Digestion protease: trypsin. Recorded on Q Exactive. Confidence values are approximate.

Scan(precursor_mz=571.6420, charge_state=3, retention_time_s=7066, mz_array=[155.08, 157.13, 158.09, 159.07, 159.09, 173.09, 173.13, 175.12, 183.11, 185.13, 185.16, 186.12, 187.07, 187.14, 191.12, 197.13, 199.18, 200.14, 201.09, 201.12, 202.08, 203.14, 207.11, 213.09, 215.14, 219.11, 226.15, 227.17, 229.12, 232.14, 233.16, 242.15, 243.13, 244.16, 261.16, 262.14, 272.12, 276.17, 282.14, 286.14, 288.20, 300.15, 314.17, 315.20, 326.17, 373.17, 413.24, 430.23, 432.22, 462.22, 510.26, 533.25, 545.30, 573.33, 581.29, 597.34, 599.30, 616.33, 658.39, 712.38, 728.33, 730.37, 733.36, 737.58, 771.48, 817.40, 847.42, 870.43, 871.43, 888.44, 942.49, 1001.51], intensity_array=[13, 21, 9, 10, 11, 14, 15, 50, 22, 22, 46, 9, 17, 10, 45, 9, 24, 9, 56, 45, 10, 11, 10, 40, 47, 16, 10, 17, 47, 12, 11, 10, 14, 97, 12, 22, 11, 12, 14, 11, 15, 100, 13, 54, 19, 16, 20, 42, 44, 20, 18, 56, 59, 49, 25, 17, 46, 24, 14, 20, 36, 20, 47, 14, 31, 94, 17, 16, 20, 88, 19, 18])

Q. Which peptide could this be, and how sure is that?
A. EAVIDALLASNSVDAPK (confidence 0.99)

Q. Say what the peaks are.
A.
300.15 b3+
244.16 y2+
817.40 y8+
888.44 y9+
201.09 b2+
315.20 y3+
599.30 b6+
430.23 y4+
581.29 b6-H2O+
616.33 y6+
730.37 y7+
413.24 b4+
712.38 b7+
510.26 b5-H2O+
1001.51 y10+
373.17 SVDA internal
870.43 y9-H2O+
173.09 a2+
282.14 b3-H2O+
286.14 VDA internal
226.15 y2-H2O+

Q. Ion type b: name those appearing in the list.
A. b2, b3, b4, b6 and b7.

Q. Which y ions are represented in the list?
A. y2, y3, y4, y6, y7, y8, y9 and y10.

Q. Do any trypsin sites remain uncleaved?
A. There are none.